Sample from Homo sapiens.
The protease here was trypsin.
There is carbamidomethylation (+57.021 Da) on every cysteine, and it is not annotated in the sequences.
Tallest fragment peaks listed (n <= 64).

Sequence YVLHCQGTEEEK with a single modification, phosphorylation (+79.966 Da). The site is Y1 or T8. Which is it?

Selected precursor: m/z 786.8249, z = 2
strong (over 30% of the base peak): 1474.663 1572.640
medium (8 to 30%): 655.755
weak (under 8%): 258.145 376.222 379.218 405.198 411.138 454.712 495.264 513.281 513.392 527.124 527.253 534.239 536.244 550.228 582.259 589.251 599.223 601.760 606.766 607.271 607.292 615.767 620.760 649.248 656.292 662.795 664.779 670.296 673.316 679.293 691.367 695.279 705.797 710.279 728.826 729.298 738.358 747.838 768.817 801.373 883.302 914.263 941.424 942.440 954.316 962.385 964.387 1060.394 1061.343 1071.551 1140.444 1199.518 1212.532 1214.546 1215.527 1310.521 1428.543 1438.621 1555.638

The peptide is YVLHCQGT[Phospho]EEEK; the site is T8. Fits T8, not Y1: b4 at 513.281, y9(2+) at 599.223 and y10(2+) at 655.755.

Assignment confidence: high, 99%
Peak identities:
y3 405.198
y4 534.239
y9(2+) 599.223
y10 1310.521
y10(2+) 655.755
b3 376.222
b4 513.281
b5 673.316
b6 801.373
b10(2+) 649.248
y2-H2O 258.145
y7-NH3 883.302
y8-H3PO4 962.385
y9-H3PO4(2+) 550.228
y10-H3PO4 1212.532
y10-H3PO4(2+) 606.766
y11-H3PO4(2+) 656.292
b4-H2O 495.264
b8-H3PO4 941.424
b10-H3PO4 1199.518
b11-H3PO4(2+) 664.779
precursor 1572.640